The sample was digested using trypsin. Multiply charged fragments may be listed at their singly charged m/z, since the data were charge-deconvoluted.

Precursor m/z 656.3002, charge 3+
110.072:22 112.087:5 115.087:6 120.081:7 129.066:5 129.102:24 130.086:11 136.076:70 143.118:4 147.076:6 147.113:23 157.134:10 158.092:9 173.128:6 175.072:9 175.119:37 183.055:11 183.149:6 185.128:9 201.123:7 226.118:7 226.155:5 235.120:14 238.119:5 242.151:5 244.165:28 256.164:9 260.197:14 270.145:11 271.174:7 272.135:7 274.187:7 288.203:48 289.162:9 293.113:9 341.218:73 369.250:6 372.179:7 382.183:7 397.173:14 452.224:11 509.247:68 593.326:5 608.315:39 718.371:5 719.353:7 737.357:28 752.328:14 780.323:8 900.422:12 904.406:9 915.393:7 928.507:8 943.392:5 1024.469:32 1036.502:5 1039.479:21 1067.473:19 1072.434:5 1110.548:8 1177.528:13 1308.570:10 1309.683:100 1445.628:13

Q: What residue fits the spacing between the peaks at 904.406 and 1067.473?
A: The distance between the peaks is 163.067, which fits the residue mass of tyrosine (Y), 163.063.

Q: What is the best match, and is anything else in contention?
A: SSLPHHMGGYYEVGYGGR
ID confidence: very high

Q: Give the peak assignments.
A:
- 175.119: y1
- 289.162: y3
- 452.224: y4
- 509.247: y5
- 608.315: y6
- 737.357: y7
- 900.422: y8
- 1177.528: y11
- 1308.570: y12
- 1445.628: y13
- 175.072: b2
- 904.406: b9
- 1067.473: b10
- 158.092: y1-NH3
- 272.135: y3-NH3
- 719.353: y7-H2O
- 270.145: b3-H2O
- 147.076: a2
- 1039.479: a10
- 372.179: int PHH
- 110.072: imm H
- 112.087: imm R-NH3
- 136.076: imm Y

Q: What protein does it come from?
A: Protein lingerer isoform X1 (LOC118279234, A0A9R0DW11, Spodoptera frugiperda), residues 744 to 761 (not unique: other genes encoding it, 1).

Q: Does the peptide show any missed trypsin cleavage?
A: It has none.

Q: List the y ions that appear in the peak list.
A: y1, y3, y4, y5, y6, y7, y8, y11, y12 and y13.